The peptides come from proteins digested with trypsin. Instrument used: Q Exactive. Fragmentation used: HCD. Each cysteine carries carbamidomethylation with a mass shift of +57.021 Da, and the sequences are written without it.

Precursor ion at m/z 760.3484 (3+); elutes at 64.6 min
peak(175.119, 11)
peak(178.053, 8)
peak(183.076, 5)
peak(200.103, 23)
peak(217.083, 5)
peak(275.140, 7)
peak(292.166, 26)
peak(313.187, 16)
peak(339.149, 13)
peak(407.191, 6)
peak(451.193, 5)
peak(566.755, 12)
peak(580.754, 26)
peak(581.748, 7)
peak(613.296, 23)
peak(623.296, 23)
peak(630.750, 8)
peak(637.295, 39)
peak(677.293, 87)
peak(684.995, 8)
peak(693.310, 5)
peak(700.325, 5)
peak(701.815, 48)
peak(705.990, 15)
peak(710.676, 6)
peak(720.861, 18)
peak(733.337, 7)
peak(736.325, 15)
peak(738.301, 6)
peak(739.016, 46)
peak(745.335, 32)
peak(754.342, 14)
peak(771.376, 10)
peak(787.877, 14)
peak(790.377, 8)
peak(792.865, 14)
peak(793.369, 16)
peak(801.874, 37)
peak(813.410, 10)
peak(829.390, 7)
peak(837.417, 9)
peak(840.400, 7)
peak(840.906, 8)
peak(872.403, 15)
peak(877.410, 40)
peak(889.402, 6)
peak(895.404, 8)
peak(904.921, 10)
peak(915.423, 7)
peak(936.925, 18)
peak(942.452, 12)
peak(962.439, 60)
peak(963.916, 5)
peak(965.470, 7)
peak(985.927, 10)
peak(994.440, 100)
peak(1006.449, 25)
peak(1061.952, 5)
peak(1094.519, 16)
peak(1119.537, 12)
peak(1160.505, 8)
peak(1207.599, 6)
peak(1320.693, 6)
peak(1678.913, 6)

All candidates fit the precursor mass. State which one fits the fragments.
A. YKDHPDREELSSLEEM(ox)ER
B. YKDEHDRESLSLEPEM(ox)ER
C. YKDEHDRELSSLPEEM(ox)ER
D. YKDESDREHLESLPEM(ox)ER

It's D: YKDESDREHLESLPEM(ox)ER. Matches (b and y ions) = 6 for A, 15 for B, 9 for C and 21 for D.

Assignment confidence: near certain, 99%
Fragment assignments:
y16++: 994.440
y5: 677.293
y16-CH4SO++: 962.439
b11++: 701.815
p-CH4SO+++: 739.016
y7: 877.410
b10++: 637.295
b13++: 801.874
b12++: 745.335
b9++: 580.754
b2: 292.166
y8: 1006.449
y5-CH4SO: 613.296
y15++: 936.925
b13-NH3++: 793.369
y14++: 872.403
b12-H2O++: 736.325
y17+++: 705.990
b13-H2O++: 792.865
p-H2O+++: 754.342
y5++: 339.149
y9: 1119.537
y8-CH4SO: 942.452
y1: 175.119
y15-CH4SO++: 904.921
y7-CH4SO: 813.410
y16-NH3++: 985.927
y12++: 771.376
b9: 1160.505
y14-CH4SO++ M+1: 840.906
y6: 790.377
b2-NH3: 275.140
y14-CH4SO++: 840.400
b6: 738.301
b3: 407.191
y3: 451.193
ES internal: 217.083